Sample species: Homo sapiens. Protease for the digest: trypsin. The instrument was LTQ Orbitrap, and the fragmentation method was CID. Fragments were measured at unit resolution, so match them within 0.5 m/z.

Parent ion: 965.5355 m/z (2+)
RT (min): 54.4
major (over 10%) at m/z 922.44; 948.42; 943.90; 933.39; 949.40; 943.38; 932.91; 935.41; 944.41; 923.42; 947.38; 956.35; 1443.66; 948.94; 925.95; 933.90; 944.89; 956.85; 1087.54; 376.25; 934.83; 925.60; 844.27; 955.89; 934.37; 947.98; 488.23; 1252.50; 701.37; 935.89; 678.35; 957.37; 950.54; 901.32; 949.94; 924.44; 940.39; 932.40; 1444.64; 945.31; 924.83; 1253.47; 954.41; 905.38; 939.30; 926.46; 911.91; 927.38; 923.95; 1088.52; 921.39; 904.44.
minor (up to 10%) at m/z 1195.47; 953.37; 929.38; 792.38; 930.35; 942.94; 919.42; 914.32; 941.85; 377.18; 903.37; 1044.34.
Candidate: (+229.16)-ATYIGPSTVFGSSGK(+229.16) (likely)
Precursor neutral mass: 1929.056 Da
Interpreted peaks: 376.25 [y1], 678.35 [b4], 919.42 [b7], 956.35 [precursor-H2O²⁺], 1195.47 [y10], 1252.50 [y11], 1253.47 [y11 13C]